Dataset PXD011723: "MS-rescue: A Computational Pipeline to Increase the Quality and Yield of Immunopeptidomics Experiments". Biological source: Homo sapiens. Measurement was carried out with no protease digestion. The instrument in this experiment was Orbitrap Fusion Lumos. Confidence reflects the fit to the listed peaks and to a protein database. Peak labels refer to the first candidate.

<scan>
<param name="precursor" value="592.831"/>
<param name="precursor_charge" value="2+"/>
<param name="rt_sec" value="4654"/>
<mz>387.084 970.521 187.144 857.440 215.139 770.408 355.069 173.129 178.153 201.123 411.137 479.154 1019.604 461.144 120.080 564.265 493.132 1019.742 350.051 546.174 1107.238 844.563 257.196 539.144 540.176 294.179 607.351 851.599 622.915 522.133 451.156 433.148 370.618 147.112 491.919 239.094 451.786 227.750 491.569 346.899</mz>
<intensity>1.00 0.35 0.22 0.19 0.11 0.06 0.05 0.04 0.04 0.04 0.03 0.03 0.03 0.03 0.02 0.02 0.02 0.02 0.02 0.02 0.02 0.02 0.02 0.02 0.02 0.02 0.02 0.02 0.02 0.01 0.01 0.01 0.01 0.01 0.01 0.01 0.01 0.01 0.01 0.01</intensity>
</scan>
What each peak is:
* 120.080 = F immonium
* 147.112 = y1
* 187.144 = a2
* 215.139 = b2
* 294.179 = y2
* 607.351 = y5
* 770.408 = y6
* 857.440 = y7
* 970.521 = y8
Assignment: TLLSYELAFK - confident, 99%
Modifications: none
Formula: C57H89N11O16
Monoisotopic mass: 1183.6489 Da
From protein: Interleukin-9 receptor (IL9R, Q01113)
Precursor neutral mass: 1183.647 Da
Order not fixed by the main ion series: T1-L2, E6-A8